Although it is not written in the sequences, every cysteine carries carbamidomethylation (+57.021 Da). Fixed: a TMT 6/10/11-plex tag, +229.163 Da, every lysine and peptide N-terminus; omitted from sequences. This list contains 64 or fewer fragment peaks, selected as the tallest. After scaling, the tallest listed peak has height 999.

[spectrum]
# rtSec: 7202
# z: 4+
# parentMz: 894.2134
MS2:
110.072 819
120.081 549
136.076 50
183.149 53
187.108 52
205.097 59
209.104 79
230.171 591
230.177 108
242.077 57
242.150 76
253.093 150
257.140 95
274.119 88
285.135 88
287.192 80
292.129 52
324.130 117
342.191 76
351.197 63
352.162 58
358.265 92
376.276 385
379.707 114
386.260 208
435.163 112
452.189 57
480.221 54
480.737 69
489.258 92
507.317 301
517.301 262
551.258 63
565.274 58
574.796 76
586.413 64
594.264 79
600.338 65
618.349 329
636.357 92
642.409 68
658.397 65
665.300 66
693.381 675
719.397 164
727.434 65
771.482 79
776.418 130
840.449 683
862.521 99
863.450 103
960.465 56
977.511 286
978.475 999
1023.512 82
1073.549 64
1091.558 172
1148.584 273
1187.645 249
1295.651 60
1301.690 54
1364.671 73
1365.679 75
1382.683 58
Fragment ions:
- 376.276: y1
- 507.317: y2
- 636.357: y3
- 693.381: y4
- 840.449: y5
- 977.511: y6
- 489.258: y6++
- 1187.645: y8
- 1301.690: y9
- 287.192: b1
- 386.260: b2
- 517.301: b3
- 618.349: b4
- 719.397: b5
- 776.418: b6
- 863.450: b7
- 978.475: b8
- 1091.558: b9
- 1148.584: b10
- 1295.651: b11
- 1382.683: b12
- 1023.512: b18++
- 600.338: b4-H2O
- 960.465: b8-H2O
- 1073.549: b9-H2O
- 1364.671: b12-H2O
- 358.265: a2
- 187.108: internal-SV
- 205.097: internal-GF
- 209.104: internal-AH
- 242.150: internal-IQ
- 253.093: internal-HD
- 257.140: internal-HF-CO
- 274.119: internal-GFS-H2O
- 285.135: internal-HF
- 292.129: internal-GFS
- 324.130: internal-AHD
- 352.162: internal-HDV
- 452.189: internal-QAHD
- 480.221: internal-HDVQ
- 110.072: immonium H
- 120.081: immonium F
- 230.171: tag ion
- 1365.679: b12-H2O isotope
Candidate: GVMTTGSDIGFSVIQAHDVQNPLHFGEMK (99%)
Share of listed intensity explained: 86% | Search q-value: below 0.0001 | Species: Homo sapiens

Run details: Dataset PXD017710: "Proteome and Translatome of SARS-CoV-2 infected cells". Sample from Homo sapiens. Experimental condition: run type: fraction series; material: cells; fraction: 7. The digestion used trypsin. Which instrument and fragmentation? Q Exactive HF and HCD.